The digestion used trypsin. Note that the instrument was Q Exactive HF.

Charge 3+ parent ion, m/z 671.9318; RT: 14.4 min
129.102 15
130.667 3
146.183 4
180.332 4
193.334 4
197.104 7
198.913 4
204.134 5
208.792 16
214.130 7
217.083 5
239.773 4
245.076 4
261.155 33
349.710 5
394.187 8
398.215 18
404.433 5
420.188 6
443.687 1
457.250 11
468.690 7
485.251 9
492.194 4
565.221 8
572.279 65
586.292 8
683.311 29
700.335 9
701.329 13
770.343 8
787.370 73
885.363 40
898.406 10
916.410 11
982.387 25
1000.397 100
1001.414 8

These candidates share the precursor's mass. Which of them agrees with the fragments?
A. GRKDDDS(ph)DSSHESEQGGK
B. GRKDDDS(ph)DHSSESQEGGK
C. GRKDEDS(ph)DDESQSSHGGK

Option C. Matched b and y ions by option: 5 for A, 5 for B and 13 for C.

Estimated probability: 0.99
Fragment ions: 129.102 (y1-H2O+), 197.104 (b2-NH3+), 204.134 (y2+), 214.130 (b2+), 217.083 (int(ES)), 245.076 (int(DE)), 261.155 (y3+), 394.187 (y8++), 398.215 (y4+), 457.250 (b4+), 485.251 (y5+), 565.221 (b10-H3PO4++), 572.279 (y6+), 586.292 (b5+), 683.311 (b6-H2O+), 700.335 (y7+), 701.329 (b6+), 770.343 (b7-H3PO4+), 787.370 (y8+), 885.363 (b8-H3PO4+), 898.406 (y9-H2O+), 916.410 (y9+), 1000.397 (b9-H3PO4+)